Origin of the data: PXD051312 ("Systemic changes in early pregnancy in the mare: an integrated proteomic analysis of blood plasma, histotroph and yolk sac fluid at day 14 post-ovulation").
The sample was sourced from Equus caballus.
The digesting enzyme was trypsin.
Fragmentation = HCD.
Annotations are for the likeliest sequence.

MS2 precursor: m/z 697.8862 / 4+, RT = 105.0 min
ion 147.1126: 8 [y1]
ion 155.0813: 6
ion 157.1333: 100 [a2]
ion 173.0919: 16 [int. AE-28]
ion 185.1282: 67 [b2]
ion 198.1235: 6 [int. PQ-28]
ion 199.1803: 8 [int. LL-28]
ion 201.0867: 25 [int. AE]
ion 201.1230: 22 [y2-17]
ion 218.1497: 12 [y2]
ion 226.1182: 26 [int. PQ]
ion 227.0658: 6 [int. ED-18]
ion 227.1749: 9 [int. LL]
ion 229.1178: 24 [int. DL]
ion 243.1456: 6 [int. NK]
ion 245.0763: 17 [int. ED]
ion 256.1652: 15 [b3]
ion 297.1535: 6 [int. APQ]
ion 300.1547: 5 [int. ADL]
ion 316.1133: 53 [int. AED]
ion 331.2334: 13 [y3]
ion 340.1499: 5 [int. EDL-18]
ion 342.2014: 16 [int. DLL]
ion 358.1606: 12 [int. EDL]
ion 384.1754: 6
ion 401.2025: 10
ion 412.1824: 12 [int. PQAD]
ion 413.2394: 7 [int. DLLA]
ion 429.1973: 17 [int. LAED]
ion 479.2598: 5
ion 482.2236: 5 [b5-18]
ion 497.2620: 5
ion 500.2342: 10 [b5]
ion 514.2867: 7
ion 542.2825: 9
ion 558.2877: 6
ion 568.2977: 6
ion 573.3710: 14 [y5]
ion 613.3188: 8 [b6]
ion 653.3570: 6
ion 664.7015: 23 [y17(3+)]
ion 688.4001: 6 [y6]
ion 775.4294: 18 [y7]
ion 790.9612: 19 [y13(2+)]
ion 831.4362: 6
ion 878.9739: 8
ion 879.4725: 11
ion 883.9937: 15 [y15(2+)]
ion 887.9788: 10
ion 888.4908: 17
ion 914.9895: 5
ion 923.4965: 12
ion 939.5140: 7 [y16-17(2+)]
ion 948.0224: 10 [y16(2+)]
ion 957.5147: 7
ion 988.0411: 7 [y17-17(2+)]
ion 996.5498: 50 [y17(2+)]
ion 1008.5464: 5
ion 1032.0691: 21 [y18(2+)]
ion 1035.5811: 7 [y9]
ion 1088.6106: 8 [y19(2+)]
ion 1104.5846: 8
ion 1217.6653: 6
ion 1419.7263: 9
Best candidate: ALAEDLLAPQADLRYLFLSDNKLAK [high, 99%]
Molecular formula: C127H206N32O38 | Calculated monoisotopic mass: 2787.5171 Da | Mass error: -0.5 ppm | Share of listed intensity explained: 81% | Backbone bonds with an ion: 16 of 24 | Protein match: Leucine rich alpha-2-glycoprotein 1 (LRG1, A0A9L0T558) | Protein's organism: Equus caballus | Order not fixed by the main ion series: A1-L2, E4-D5, A11-D12, L13-L16, F17-L18, N21-K22